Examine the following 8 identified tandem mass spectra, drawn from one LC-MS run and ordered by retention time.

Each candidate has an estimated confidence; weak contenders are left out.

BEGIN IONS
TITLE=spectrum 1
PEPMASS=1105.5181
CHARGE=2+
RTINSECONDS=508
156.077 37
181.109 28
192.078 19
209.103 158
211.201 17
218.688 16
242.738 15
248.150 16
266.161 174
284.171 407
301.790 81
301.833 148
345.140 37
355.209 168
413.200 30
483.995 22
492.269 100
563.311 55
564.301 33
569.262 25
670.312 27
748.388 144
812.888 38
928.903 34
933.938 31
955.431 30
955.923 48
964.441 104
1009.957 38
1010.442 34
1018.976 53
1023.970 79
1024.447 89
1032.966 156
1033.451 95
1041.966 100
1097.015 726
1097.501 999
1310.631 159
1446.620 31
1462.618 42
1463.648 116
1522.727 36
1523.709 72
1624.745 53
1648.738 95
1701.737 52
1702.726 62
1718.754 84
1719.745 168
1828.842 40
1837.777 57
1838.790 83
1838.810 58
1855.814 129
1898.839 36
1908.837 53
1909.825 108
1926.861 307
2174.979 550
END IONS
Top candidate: QSEIETPDRYNEGQAHAHK
Estimated confidence: 90%
Modified residues: none; Order not fixed by the main ion series: Q1-E3, I4-T6, P7-D8, R9-E12, G13-Q14, H18-K19
Assigned peaks: 284.171 y2, 355.209 y3, 492.269 y4, 563.311 y5, 748.388 y7, 1310.631 y11, 1522.727 y13, 345.140 b3, 1462.618 b12, 1718.754 b15, 1855.814 b16, 1926.861 b17, 266.161 y2-H2O, 1032.966 y18-NH3^2, 569.262 b5-H2O, 670.312 b6-H2O, 1701.737 b15-NH3, 1837.777 b16-H2O, 1838.790 b16-NH3, 1908.837 b17-H2O, 1909.825 b17-NH3, 955.431 b17-NH3^2, 1097.015 precursor-NH3^2, 181.109 internal-AH-CO, 209.103 internal-AH, 1702.726 b15-NH3 M+1, 1719.745 b15 M+1

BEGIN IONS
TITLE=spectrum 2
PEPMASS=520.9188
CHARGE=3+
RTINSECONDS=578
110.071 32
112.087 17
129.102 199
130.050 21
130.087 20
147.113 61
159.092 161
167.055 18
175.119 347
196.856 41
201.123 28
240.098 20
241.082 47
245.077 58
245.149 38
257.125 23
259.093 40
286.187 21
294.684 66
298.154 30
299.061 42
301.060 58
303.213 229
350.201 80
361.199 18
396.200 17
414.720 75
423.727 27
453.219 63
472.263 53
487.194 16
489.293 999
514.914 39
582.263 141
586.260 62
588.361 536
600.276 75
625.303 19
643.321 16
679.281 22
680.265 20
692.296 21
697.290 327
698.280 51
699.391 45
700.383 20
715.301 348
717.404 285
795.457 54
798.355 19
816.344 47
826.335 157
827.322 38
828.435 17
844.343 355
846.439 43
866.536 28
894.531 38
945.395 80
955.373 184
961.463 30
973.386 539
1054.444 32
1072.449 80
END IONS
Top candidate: EQRGEDEEVWKR
Estimated confidence: 99%
Modified residues: none; Order not fixed by the main ion series: E1-E5
Assigned peaks: 175.119 y1, 303.213 y2, 489.293 y3, 245.149 y3^2, 588.361 y4, 294.684 y4^2, 717.404 y5, 846.439 y6, 423.727 y6^2, 961.463 y7, 600.276 b5, 715.301 b6, 844.343 b7, 973.386 b8, 487.194 b8^2, 1072.449 b9, 286.187 y2-NH3, 472.263 y3-NH3, 699.391 y5-H2O, 700.383 y5-NH3, 350.201 y5-H2O^2, 828.435 y6-H2O, 414.720 y6-H2O^2, 643.321 y10-H2O^2, 240.098 b2-H2O, 241.082 b2-NH3, 396.200 b3-H2O, 453.219 b4-H2O, 582.263 b5-H2O, 697.290 b6-H2O, 698.280 b6-NH3, 826.335 b7-H2O, 827.322 b7-NH3, 955.373 b8-H2O, 1054.444 b9-H2O, 816.344 a7, 945.395 a8, 514.914 precursor-H2O^3, 245.077 internal-ED, 259.093 internal-EE, 112.087 immonium R-NH3, 159.092 immonium W

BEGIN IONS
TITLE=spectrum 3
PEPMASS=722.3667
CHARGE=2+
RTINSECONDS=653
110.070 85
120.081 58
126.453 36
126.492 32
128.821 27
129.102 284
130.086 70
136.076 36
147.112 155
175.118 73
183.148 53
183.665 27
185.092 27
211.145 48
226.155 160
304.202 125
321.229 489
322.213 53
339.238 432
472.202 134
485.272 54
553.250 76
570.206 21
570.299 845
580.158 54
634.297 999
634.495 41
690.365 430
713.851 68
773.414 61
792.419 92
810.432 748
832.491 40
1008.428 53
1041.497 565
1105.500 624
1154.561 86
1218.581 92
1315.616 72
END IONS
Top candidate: KPLPSATDPGTGM(ox)R
Estimated confidence: 90%
Modified residues: oxidation on M13; Order not fixed by the main ion series: S5-D8, P9-M13
Assigned peaks: 175.118 y1, 634.297 y6, 1008.428 y10, 1105.500 y11, 553.250 y11^2, 1218.581 y12, 1315.616 y13, 226.155 b2, 339.238 b3, 810.432 b8, 570.299 y6-CH4SO, 1041.497 y11-CH4SO, 321.229 b3-H2O, 322.213 b3-NH3, 792.419 b8-H2O, 690.365 precursor-CH4SO^2, 713.851 precursor-NH3^2, 183.148 internal-PL-CO, 185.092 internal-PS, 211.145 internal-PL, 472.202 internal-PSATD

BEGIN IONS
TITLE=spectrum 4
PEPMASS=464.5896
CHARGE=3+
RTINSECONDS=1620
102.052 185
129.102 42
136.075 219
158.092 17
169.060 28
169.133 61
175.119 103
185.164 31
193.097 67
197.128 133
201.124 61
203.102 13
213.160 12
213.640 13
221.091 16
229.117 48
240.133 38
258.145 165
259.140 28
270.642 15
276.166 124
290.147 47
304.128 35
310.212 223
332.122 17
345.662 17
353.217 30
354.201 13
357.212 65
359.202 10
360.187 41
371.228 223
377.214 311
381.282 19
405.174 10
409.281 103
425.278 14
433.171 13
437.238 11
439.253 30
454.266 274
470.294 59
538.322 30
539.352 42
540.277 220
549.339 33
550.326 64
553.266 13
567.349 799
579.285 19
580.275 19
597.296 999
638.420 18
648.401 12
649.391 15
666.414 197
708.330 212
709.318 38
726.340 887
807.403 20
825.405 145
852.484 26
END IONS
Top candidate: KEPVLVEGYTTR
Estimated confidence: 99%
Modified residues: none; Order not fixed by the main ion series: K1-E2, P3-V4
Assigned peaks: 175.119 y1, 276.166 y2, 377.214 y3, 540.277 y4, 270.642 y4^2, 597.296 y5, 726.340 y6, 825.405 y7, 258.145 b2, 454.266 b4, 567.349 b5, 666.414 b6, 852.484 b8, 158.092 y1-NH3, 259.140 y2-NH3, 359.202 y3-H2O, 360.187 y3-NH3, 579.285 y5-H2O, 580.275 y5-NH3, 290.147 y5-H2O^2, 708.330 y6-H2O, 709.318 y6-NH3, 807.403 y7-H2O, 240.133 b2-H2O, 437.238 b4-NH3, 549.339 b5-H2O, 550.326 b5-NH3, 648.401 b6-H2O, 649.391 b6-NH3, 539.352 a5, 638.420 a6, 169.133 internal-PV-CO, 185.164 internal-VL-CO, 193.097 internal-GY-CO, 197.128 internal-PV, 201.124 internal-VE-CO, 203.102 internal-TT, 213.160 internal-VL, 221.091 internal-GY, 229.117 internal-VE, 310.212 internal-PVL, 409.281 internal-PVLV, 439.253 internal-EPVL, 538.322 internal-PVLVE, 136.075 immonium Y

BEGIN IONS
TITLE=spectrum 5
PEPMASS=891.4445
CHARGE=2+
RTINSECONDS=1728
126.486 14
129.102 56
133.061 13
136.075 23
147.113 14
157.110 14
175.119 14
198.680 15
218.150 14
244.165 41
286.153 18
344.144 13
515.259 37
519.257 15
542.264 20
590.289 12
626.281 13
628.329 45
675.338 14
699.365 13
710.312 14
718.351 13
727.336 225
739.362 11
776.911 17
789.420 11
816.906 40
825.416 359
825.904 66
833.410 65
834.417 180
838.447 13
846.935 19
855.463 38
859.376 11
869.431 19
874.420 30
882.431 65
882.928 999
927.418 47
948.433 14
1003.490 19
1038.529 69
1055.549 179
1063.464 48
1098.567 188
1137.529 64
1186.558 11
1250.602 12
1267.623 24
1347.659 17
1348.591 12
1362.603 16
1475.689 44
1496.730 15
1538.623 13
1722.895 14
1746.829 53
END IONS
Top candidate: RETQPDAERAPLLGDN
Estimated confidence: 90%
Modified residues: none; Order not fixed by the main ion series: R1-E2, T3-Q4, P5-D6, A7-E8, P11-D15
Assigned peaks: 133.061 y1, 628.329 y6, 699.365 y7, 855.463 y8, 1055.549 y10, 1267.623 y12, 1496.730 y14, 286.153 b2, 515.259 b4, 727.336 b6, 927.418 b8, 542.264 b9^2, 825.416 b15^2, 838.447 y8-NH3, 1038.529 y10-NH3, 1250.602 y12-NH3, 710.312 b6-NH3, 1137.529 b10-NH3, 1347.659 b12-NH3, 816.906 b15-NH3^2, 882.431 precursor-H2O^2, 882.928 precursor-NH3^2

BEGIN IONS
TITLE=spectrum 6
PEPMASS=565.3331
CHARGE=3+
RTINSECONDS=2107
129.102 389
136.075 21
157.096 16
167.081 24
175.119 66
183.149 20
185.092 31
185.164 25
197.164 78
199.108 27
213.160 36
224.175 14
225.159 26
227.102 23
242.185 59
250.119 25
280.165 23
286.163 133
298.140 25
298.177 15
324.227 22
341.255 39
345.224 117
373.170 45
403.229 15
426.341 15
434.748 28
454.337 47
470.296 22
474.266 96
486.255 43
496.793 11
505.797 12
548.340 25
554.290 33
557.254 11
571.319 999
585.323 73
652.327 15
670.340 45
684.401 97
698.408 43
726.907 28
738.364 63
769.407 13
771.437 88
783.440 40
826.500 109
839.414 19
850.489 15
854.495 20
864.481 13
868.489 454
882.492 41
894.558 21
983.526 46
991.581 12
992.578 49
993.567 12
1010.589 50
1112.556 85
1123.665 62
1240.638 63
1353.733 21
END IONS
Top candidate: KIVLKEDPSLPEAVR
Estimated confidence: 99%
Modified residues: none; Order not fixed by the main ion series: A13-V14
Assigned peaks: 175.119 y1, 345.224 y3, 474.266 y4, 571.319 y5, 286.163 y5^2, 684.401 y6, 771.437 y7, 868.489 y8, 434.748 y8^2, 983.526 y9, 1112.556 y10, 1240.638 y11, 1353.733 y12, 726.907 y13^2, 783.440 y14^2, 242.185 b2, 341.255 b3, 454.337 b4, 826.500 b7, 1010.589 b9, 505.797 b9^2, 1123.665 b10, 554.290 y5-NH3, 224.175 b2-H2O, 225.159 b2-NH3, 324.227 b3-NH3, 992.578 b9-H2O, 993.567 b9-NH3, 496.793 b9-H2O^2, 426.341 a4, 157.096 internal-PS-CO, 167.081 internal-PS-H2O, 185.092 internal-PS, 185.164 internal-IV-CO, 199.108 internal-PE-CO, 213.160 internal-IV, 227.102 internal-PE, 280.165 internal-PSL-H2O, 298.140 internal-PEA, 298.177 internal-PSL, 373.170 internal-KED, 470.296 internal-VLKE, 486.255 internal-LKED

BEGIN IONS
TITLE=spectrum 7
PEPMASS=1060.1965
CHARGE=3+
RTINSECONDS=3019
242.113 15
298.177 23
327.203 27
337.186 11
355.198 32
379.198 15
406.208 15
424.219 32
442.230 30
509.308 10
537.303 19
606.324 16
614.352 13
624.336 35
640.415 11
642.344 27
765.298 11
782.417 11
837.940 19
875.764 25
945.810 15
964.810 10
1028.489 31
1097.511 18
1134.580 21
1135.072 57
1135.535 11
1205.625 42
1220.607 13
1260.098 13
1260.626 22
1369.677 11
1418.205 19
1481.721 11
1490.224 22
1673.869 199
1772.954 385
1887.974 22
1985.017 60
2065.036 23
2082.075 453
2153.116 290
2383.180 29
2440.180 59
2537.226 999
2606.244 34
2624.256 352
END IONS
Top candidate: SISGPISPGDDAPPDVPNTRPPAASPAPSSAPR
Estimated confidence: 90%
Modified residues: none; Order not fixed by the main ion series: S1-P5, P17-R20, P21-S25, P26-R33
Assigned peaks: 782.417 y8, 1205.625 y13, 1673.869 y17, 1772.954 y18, 1887.974 y19, 1985.017 y20, 2082.075 y21, 2153.116 y22, 1134.580 y23^2, 2383.180 y24, 2440.180 y25, 1220.607 y25^2, 2537.226 y26, 2624.256 y27, 442.230 b5, 642.344 b7, 1097.511 b12, 2065.036 y21-NH3, 1260.098 y26-H2O^2, 1260.626 y26-NH3^2, 2606.244 y27-H2O, 424.219 b5-H2O, 537.303 b6-H2O, 624.336 b7-H2O, 614.352 a7, 242.113 internal-SGP, 298.177 internal-PIS, 337.186 internal-PPAA, 355.198 internal-ISGP

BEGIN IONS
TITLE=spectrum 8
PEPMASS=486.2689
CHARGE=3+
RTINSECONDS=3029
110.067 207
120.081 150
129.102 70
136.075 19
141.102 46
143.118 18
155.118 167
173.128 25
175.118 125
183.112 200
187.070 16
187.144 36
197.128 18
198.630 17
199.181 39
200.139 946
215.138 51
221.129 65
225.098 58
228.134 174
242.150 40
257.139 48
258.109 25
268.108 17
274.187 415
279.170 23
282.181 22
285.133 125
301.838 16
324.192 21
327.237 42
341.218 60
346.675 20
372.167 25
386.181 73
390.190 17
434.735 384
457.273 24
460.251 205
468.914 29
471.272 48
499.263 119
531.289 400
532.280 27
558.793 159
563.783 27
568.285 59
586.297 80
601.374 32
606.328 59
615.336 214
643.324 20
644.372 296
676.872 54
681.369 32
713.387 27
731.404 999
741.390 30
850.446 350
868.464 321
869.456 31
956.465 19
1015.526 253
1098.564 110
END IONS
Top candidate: NLLTFHSLAGEVR
Estimated confidence: 99%
Modified residues: none; Order not fixed by the main ion series: N1-L2, G10-E11
Assigned peaks: 175.118 y1, 274.187 y2, 460.251 y4, 531.289 y5, 644.372 y6, 731.404 y7, 868.464 y8, 434.735 y8^2, 1015.526 y9, 558.793 y10^2, 615.336 y11^2, 228.134 b2, 341.218 b3, 257.139 y5-H2O^2, 713.387 y7-H2O, 850.446 y8-H2O, 499.263 y9-H2O^2, 1098.564 y10-H2O, 606.328 y11-H2O^2, 324.192 b3-NH3, 200.139 a2, 187.070 internal-GE, 187.144 internal-LT-CO, 197.128 internal-LT-H2O, 215.138 internal-LT, 225.098 internal-HS, 242.150 internal-LAG, 258.109 internal-AGE, 285.133 internal-FH, 372.167 internal-FHS, 386.181 internal-TFH, 120.081 immonium F

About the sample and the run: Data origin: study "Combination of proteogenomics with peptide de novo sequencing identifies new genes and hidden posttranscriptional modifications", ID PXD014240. organism=Sordaria macrospora. Experimental condition: strain: R19027 (wild type); genotype: wild type; genome: PRJNA391581; material: mycelium; time: 7 days; medium: BMM liquid medium; method: trypsin digestion, pH 8. Peptides were generated by digestion with trypsin.